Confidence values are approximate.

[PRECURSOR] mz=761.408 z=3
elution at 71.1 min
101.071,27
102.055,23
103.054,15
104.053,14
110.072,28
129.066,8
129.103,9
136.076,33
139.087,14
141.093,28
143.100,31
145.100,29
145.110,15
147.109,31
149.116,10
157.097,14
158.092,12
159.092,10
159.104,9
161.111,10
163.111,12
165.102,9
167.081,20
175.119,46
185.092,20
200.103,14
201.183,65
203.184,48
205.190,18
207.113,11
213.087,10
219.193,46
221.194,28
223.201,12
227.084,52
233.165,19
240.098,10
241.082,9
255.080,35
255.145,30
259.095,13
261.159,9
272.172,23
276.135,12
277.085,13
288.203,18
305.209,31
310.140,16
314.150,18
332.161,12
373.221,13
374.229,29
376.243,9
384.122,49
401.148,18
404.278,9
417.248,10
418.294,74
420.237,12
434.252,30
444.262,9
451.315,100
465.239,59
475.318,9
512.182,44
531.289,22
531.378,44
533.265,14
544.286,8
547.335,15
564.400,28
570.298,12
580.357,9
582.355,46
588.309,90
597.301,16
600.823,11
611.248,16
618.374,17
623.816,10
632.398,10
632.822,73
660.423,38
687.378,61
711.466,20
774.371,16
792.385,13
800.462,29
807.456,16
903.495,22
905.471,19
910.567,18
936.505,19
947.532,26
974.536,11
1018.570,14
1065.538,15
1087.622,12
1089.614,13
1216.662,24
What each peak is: y6+ (588.309) | b1+ (418.294) | y7+ (687.378) | y1+ (175.119) | b2+ (531.378) | b3+ (660.423) | y2-NH3+ (255.145) | y8+ (800.462) | imm. Q (101.071) | y9+ (947.532) | imm. E (102.055) | y2+ (272.172) | y5+ (531.289) | b5+ (936.505) | b4+ (807.456) | b6+ (1065.538) | imm. M (104.053) | y10+ (1018.570) | y11+ (1089.614) | y3+ (373.221) | y1-NH3+ (158.092) | y6-H2O+ (570.298) | y12-NH3++ (600.823) | internal FLVG (417.248) | y4+ (444.262)
Possible identities:
* [iTRAQ8plex]-LLEM[Oxidation]EEQAAFLVGSATPR: 90%
Elemental formula: C93[13C]7H164N25[15N]O32S; Monoisotopic mass: 2281.1931 Da; Share of listed intensity explained: 29%; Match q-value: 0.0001; Taxon: Homo sapiens; Precursor neutral mass: 2281.202 Da

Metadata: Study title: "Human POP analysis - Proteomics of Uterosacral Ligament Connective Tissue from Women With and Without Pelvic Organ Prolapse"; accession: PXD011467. Species of origin: Homo sapiens. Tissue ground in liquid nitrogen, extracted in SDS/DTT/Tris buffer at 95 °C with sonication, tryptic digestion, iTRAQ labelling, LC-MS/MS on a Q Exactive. Experimental condition: material: uterosacral ligament connective tissue. Cleavage enzyme: trypsin. Spectrometer: Q Exactive.